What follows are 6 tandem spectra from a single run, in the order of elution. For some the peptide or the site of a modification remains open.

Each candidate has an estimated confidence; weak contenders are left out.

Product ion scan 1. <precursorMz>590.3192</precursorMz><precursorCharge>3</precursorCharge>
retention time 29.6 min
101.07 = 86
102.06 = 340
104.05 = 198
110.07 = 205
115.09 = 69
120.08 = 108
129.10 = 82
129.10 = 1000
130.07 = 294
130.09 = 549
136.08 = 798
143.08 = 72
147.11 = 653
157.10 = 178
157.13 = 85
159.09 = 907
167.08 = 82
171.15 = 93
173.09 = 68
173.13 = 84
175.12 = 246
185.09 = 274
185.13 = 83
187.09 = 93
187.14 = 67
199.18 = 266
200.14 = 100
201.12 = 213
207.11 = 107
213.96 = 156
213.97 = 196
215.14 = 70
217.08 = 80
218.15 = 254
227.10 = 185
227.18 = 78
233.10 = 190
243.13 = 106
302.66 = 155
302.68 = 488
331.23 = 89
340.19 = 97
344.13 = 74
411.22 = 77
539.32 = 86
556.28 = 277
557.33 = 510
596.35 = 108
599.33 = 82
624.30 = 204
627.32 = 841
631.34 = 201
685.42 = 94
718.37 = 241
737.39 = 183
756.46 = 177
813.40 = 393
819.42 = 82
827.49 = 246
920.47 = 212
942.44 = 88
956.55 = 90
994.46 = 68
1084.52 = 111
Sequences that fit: {"RAEQAAWEAAKPELAK": 0.75, "something else": 0.25}
Observed mass: 1767.936 Da
Fragment ions: 129.10 (y1-H2O); 159.09 (Imm-W); 627.32 (b6); 147.11 (y1); 130.09 (y1-NH3); 557.33 (y5); 813.40 (b7); 102.06 (Imm-E); 556.28 (b5); 218.15 (y2); 827.49 (y8); 201.12 (y2-NH3); 756.46 (y7); 1084.52 (b10); 200.14 (y2-H2O); 340.19 (internal-PEL); 685.42 (y6); 956.55 (y9); 331.23 (y3); 942.44 (b8); 539.32 (y5-H2O); 101.07 (Imm-Q); 599.33 (a6); 411.22 (internal-PELA)

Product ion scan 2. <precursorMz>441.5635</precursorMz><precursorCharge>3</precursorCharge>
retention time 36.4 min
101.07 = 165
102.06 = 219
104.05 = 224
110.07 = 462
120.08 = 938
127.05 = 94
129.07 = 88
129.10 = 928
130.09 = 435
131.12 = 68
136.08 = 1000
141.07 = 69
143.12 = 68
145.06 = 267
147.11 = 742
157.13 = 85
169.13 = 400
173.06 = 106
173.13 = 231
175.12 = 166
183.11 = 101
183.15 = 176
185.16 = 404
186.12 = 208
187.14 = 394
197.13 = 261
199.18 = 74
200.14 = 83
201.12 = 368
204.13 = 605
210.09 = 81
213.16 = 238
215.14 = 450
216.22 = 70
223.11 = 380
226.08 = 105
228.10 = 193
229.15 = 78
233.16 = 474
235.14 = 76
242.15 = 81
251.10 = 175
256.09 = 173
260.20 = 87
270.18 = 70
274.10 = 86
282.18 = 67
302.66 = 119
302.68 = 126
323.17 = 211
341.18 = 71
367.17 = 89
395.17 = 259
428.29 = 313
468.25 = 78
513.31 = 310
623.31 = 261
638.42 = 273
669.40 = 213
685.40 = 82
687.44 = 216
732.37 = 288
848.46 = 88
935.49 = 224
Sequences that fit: {"DGTLSYLRPDGK at M+1": 0.99}
Formula: C57H92N16O20
Bonds covered: 7 of 11
Observed mass: 1321.669 Da (M+1 peak)
Fragment ions: 136.08 (Imm-Y); 129.10 (y1-H2O); 147.11 (y1); 204.13 (y2); 130.09 (y1-NH3); 145.06 (a2); 935.49 (y8); 186.12 (y2-H2O); 256.09 (b3-H2O); 173.06 (b2); 848.46 (y7); 274.10 (b3); 685.40 (y6); 468.25 (y8^2)

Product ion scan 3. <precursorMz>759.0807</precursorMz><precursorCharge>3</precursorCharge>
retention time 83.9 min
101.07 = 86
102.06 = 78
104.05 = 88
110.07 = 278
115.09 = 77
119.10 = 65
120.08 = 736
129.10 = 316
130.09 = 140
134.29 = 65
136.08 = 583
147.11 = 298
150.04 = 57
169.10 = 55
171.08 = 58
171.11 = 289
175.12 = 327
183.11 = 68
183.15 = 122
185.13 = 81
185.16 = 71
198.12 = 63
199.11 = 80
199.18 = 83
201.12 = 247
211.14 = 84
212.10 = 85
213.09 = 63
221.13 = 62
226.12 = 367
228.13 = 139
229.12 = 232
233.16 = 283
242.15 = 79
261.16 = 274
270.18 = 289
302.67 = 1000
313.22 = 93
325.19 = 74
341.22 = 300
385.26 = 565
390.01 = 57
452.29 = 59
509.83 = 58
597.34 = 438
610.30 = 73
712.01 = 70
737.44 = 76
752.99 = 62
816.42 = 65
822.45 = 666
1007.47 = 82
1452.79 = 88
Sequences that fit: {"IGVAISDRPEGPFIPQPDPIR at M+1": 0.90}
Formula: C103H164N28O30
Bonds covered: 7 of 20
Observed mass: 2274.220 Da (M+1 peak)
Fragment ions: 120.08 (Imm-F); 822.45 (y7); 385.26 (y3); 597.34 (y5); 175.12 (y1); 341.22 (b4); 171.11 (b2); 270.18 (b3); 228.13 (internal-GVA); 313.22 (a4); 1452.79 (b14); 101.07 (Imm-Q); 102.06 (Imm-E)

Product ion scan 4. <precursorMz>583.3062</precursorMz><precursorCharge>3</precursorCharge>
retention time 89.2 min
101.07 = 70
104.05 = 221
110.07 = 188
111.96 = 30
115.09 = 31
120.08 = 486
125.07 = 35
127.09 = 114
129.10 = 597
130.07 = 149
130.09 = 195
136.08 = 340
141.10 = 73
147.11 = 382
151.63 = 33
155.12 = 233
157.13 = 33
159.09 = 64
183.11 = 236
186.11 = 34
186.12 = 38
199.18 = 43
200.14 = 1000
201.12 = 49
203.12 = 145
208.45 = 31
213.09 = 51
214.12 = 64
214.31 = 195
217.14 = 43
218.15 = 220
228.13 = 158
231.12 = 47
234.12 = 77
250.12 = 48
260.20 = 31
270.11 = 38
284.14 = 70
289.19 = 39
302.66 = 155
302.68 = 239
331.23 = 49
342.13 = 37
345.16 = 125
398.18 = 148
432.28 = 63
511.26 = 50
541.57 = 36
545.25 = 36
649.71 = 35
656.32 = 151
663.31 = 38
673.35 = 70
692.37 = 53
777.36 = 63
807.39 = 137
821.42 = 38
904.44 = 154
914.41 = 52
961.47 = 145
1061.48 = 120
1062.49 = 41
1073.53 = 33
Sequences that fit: {"KFPWNIGPDEMTIAK at M+1": 0.99}
Formula: C81H123N19O22S
Bonds covered: 9 of 14
Observed mass: 1746.897 Da (M+1 peak)
Fragment ions: 200.14 (y2-H2O); 129.10 (y1-H2O); 120.08 (Imm-F); 147.11 (y1); 104.05 (Imm-M); 218.15 (y2); 130.09 (y1-NH3); 904.44 (y8); 656.32 (b5-NH3); 398.18 (internal-PWN); 961.47 (y9); 807.39 (y7); 673.35 (b5); 159.09 (Imm-W); 432.28 (y4); 692.37 (y6); 511.26 (internal-PWNI); 331.23 (y3); 201.12 (y2-NH3); 270.11 (internal-GPD); 342.13 (internal-PDE); 545.25 (internal-FPWN)

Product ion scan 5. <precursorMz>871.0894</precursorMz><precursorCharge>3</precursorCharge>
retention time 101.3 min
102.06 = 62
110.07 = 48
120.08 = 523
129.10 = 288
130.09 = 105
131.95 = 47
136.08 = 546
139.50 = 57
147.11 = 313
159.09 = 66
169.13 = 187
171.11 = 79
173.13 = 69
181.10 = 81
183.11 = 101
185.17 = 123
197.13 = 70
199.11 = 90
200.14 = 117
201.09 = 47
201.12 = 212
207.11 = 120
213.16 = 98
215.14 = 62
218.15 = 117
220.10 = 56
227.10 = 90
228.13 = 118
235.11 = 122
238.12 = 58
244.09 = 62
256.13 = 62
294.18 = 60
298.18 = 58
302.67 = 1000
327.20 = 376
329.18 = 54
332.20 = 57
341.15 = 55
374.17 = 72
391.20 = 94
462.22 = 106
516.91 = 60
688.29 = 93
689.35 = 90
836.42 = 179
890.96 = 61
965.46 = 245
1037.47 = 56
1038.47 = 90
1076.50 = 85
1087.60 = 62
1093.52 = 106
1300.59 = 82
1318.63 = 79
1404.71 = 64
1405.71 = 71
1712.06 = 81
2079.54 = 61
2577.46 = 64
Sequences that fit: {"YAENINPEFAGPTIQEFNLDEAK at M+1": 0.85, "something else": 0.15}
Formula: C117H172N28O40
Bonds covered: 9 of 22
Observed mass: 2610.246 Da (M+1 peak)
Fragment ions: 136.08 (Imm-Y); 120.08 (Imm-F); 147.11 (y1); 129.10 (y1-H2O); 965.46 (y8); 201.12 (y2-NH3); 836.42 (y7); 235.11 (b2); 207.11 (a2); 218.15 (y2); 200.14 (y2-H2O); 462.22 (y4); 1093.52 (y9); 130.09 (y1-NH3); 688.29 (b6-NH3); 689.35 (y6); 1076.50 (y9-NH3); 374.17 (internal-PEF); 1405.71 (y12+i); 1404.71 (y12); 102.06 (Imm-E); 256.13 (internal-GPT); 238.12 (internal-GPT-H2O); 341.15 (internal-NPE); 329.18 (y3-H2O)

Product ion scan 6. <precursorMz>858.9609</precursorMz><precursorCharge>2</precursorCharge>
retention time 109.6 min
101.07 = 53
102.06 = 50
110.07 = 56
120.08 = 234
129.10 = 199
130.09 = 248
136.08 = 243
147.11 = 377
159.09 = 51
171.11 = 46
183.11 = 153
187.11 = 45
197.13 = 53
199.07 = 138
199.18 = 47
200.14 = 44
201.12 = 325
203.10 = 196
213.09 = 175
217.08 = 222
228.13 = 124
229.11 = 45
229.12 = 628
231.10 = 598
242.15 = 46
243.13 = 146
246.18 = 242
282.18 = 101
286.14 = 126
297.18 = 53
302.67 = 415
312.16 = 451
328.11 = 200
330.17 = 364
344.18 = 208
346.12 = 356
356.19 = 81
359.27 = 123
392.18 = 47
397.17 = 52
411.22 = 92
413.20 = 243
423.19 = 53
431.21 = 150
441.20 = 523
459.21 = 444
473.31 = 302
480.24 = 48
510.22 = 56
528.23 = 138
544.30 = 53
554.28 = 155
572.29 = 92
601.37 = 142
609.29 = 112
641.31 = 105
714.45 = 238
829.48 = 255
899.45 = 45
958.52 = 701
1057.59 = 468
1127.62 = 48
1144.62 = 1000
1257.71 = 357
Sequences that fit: {"LDTELSVEDLQNLVK at M+1": 0.99}
Formula: C74H126N18O28
Bonds covered: 13 of 14
Observed mass: 1715.907 Da (M+1 peak)
Fragment ions: 1144.62 (y10); 958.52 (y8); 229.12 (b2); 231.10 (internal-TE); 441.20 (b4-H2O); 1057.59 (y9); 312.16 (b3-H2O); 459.21 (b4); 147.11 (y1); 330.17 (b3); 1257.71 (y11); 346.12 (internal-DTE); 201.12 (a2); 473.31 (y4); 829.48 (y7); 130.09 (y1-NH3); 246.18 (y2); 714.45 (y6); 217.08 (internal-DT); 344.18 (internal-TEL); 328.11 (internal-DTE-H2O); 129.10 (y1-H2O); 203.10 (internal-TE-CO); 213.09 (internal-TE-H2O); 554.28 (b5-H2O); 431.21 (a4); 243.13 (internal-EL); 601.37 (y5); 199.07 (internal-DT-H2O); 228.13 (internal-NL); 359.27 (y3); 641.31 (b6-H2O); 572.29 (b5); 356.19 (internal-LQN); 101.07 (Imm-Q); 544.30 (a5); 102.06 (Imm-E); 242.15 (internal-LQ); 187.11 (internal-SV); 200.14 (internal-NL-CO)

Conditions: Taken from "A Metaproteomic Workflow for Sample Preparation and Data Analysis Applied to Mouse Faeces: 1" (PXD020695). Methodological study of metaproteomics on mouse faeces, assessing sample preparation (with or without low speed centrifugation to remove debris) and data analysis strategies such as metagenome-derived versus single-organism databases and one- versus two-step searches. Metaproteome results are compared with metagenome taxonomy and function. Faecal microbial cells extracted in phosphate/Tween buffer, SDS lysis with bead beating, acetone/methanol precipitation, LysC/trypsin digestion, C18 StageTips; EASY-nLC 1200 with 20 cm C18 column, 113 min gradient, Q Exactive HF top-12 DDA with HCD. Experimental condition: organism: mouse gut metagenome; material: faeces. The peptides come from proteins digested with trypsin. These are HCD spectra acquired on Q Exactive HF.